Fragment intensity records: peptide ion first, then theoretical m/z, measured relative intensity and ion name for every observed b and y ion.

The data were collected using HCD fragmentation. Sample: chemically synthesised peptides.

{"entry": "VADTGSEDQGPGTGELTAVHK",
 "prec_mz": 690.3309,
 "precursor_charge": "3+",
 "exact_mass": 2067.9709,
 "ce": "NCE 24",
 "msms": {"147.11": [13, "y1"], "171.11": [49, "b2"], "286.14": [29, "b3"], "387.19": [29, "b4"], "555.30": [31, "y11^2"], "583.81": [28, "y12^2"], "647.84": [12, "y13^2"], "668.41": [8, "y6"], "705.35": [14, "y14^2"], "769.88": [10, "y15^2"], "813.39": [18, "y16^2"], "841.90": [58, "y17^2"], "854.47": [17, "y8"], "892.43": [27, "y18^2"], "949.94": [100, "y19^2"], "985.46": [50, "y20^2"]}}

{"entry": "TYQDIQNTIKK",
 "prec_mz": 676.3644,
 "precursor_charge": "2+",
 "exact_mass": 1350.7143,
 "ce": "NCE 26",
 "msms": {"147.11": [16, "y1"], "265.12": [42, "b2"], "275.21": [18, "y2"], "388.29": [7, "y3"], "393.18": [16, "b3"], "489.34": [8, "y4"], "508.20": [25, "b4"], "544.31": [100, "y9^2"], "603.38": [15, "y5"], "621.29": [7, "b5"], "625.84": [33, "y10^2"], "731.44": [37, "y6"], "749.35": [4, "b6"], "844.53": [28, "y7"], "863.39": [2, "b7"], "959.55": [70, "y8"], "964.44": [4, "b8"], "1077.52": [5, "b9"], "1087.61": [75, "y9"]}}

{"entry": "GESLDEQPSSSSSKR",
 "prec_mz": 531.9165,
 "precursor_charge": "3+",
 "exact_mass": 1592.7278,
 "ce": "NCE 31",
 "msms": {"175.12": [11, "y1"], "187.07": [52, "b2"], "274.10": [15, "b3"], "418.22": [40, "y8^2"], "482.25": [11, "y9^2"], "546.77": [21, "y10^2"], "564.31": [10, "y5"], "604.28": [72, "y11^2"], "651.34": [15, "y6"], "660.82": [24, "y12^2"], "704.34": [100, "y13^2"], "738.37": [15, "y7"], "835.43": [95, "y8"], "1207.55": [6, "y11"]}}

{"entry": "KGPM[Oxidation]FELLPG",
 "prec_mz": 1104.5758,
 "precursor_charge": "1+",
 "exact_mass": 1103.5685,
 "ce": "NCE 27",
 "msms": {"173.09": [1, "y2"], "430.21": [1, "b4"], "577.28": [3, "b5"], "706.32": [8, "b6"], "819.41": [19, "b7"], "919.46": [2, "y8"], "932.49": [100, "b8"], "976.48": [1, "y9"], "1029.54": [2, "b9"]}}